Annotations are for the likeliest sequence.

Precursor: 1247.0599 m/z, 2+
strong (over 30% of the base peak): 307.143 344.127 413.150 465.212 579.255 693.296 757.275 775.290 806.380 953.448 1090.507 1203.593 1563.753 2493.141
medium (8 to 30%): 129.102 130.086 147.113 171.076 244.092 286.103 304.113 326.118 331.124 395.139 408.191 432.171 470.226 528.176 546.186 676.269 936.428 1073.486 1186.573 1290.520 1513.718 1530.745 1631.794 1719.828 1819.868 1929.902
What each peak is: 147.113 is y1 +K; 307.143 is y2 +C(+57.02); 408.191 is y3 +T; 465.212 is y4 +G; 579.255 is y5 +N; 693.296 is y6 +N; 806.380 is y7 +L; 953.448 is y8 +F; 1090.507 is y9 +H; 1203.593 is y10 +L; 1530.745 is y13 +NNV; 1631.794 is y14 +T; 1819.868 is y16 +TS; 344.127 is b3 +C(+39.99)VT; 546.186 is b5 +SD; 775.290 is b7 +QT; 1290.520 is b12; 129.102 is y1-H2O; 130.086 is y1-NH3; 676.269 is y6-NH3; 936.428 is y8-NH3; 1073.486 is y9-NH3; 1186.573 is y10-NH3; 1513.718 is y13-NH3; 326.118 is b3-H2O; 413.150 is b4-H2O; 528.176 is b5-H2O; 757.275 is b7-H2O; 244.092 is internal DQ; 286.103 is internal TSD-H2O; 304.113 is internal TSD; 331.124 is internal SDQ; 432.171 is internal TSDQ
Leading candidate: C(+39.99)VTSDQTSTNNVLHFLNNGTC(+57.02)K
Chance of being right: 70%
Close rivals: none found
Neutral mass: 2492.105 Da

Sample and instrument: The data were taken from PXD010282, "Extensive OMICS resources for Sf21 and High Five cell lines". The study covers Spodoptera frugiperda and Trichoplusia ni. Conditions of this sample: strain: Sf21; material: cells; extract: tryptic peptides, high pH reversed-phase prefractionated; method: MaxQuant Andromeda peak list, HCD FTMS. Peptides were produced with trypsin as the protease. Fragment peaks have been charge-reduced to 1+ wherever their charge could be determined.